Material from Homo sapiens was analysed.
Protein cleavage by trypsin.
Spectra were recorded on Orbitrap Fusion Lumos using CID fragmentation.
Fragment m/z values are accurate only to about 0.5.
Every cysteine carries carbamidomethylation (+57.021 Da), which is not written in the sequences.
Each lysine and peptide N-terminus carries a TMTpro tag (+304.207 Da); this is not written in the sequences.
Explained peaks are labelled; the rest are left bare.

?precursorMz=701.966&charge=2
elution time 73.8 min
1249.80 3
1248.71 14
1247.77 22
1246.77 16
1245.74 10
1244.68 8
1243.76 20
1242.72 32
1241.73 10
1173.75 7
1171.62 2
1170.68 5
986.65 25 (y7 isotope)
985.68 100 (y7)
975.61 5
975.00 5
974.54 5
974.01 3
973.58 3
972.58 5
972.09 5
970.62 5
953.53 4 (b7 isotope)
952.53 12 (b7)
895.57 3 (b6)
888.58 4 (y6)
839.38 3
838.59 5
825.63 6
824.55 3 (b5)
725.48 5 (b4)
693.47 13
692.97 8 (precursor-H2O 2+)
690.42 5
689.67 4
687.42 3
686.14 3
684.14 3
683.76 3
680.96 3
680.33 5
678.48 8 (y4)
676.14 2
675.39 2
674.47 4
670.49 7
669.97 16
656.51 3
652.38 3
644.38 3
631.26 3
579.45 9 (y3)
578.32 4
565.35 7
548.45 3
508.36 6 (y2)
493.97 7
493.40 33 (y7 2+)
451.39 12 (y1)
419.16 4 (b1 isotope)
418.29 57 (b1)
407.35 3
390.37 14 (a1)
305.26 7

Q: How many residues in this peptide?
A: It has 8 residues.

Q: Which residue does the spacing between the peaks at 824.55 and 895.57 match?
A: The gap equals 71.02 and corresponds to alanine (A), which has a residue mass of 71.04.

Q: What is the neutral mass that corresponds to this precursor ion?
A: Computed: 1401.917 Da. Method: (m/z − 1.00728) × 2.

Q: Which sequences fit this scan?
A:
1. LPPLVAGK [high, 99%]

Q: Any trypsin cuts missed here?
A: Missed sites: 0.

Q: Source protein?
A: Major centromere autoantigen B (CENPB, P07199), residues 239 to 246.

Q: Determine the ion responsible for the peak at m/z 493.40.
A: The ion observed at m/z 493.40 is y7 2+. It represents the last 7 residues (PPLVAGK), charge 2+.